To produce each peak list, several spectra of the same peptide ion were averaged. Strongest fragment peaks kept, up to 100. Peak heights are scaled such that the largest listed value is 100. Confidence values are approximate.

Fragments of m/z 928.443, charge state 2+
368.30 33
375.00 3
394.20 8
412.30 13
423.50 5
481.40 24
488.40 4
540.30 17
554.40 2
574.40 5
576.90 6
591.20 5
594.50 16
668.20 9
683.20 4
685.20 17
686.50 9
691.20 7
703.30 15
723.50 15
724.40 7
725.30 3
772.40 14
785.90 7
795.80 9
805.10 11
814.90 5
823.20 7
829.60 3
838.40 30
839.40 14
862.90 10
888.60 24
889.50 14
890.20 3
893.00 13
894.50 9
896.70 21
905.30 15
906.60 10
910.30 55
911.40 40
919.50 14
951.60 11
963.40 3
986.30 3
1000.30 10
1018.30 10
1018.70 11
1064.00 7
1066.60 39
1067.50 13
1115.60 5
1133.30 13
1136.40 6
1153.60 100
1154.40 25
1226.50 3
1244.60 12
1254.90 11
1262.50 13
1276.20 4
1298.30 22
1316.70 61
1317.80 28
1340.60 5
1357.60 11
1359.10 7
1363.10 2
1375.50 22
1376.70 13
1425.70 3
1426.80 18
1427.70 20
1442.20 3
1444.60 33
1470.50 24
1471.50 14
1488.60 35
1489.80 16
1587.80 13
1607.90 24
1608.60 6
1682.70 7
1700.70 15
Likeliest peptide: M[Oxidation]TYQYSDLDELIVLH, probability 99%
Mods: oxidation on M1 | Elemental formula: C83H126N18O28S | Theoretical neutral mass: 1854.8710 Da | Intensity explained: 64% | From protein: Transcription elongation factor spt6 (spt6, Q09915) | Location: 1242-1256 | Species: Schizosaccharomyces pombe | Residues the ladder does not order: M1-T2
Fragment assignments: 368.30 -> y3, 394.20 -> b3-H2O, 412.30 -> b3, 481.40 -> y4, 540.30 -> b4, 594.50 -> y5, 685.20 -> b5-H2O, 703.30 -> b5, 723.50 -> y6, 724.40 -> y6+i, 772.40 -> b6-H2O, 838.40 -> y7, 839.40 -> y7+i, 905.30 -> b7, 919.50 -> p-H2O²⁺, 951.60 -> y8, 1000.30 -> b8-H2O, 1018.30 -> b8, 1066.60 -> y9, 1067.50 -> y9+i, 1115.60 -> b9-H2O, 1133.30 -> b9, 1153.60 -> y10, 1154.40 -> y10+i, 1244.60 -> b10-H2O, 1262.50 -> b10, 1316.70 -> y11, 1317.80 -> y11+i, 1357.60 -> b11-H2O, 1375.50 -> b11, 1376.70 -> b11+i, 1426.80 -> y12-H2O, 1427.70 -> y12-NH3, 1444.60 -> y12, 1488.60 -> b12, 1587.80 -> b13, 1607.90 -> y13, 1682.70 -> b14-H2O, 1700.70 -> b14

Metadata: Material from Schizosaccharomyces pombe was analysed. Fragmentation used: CID. MS2 resolution: low (0.5 m/z tolerance).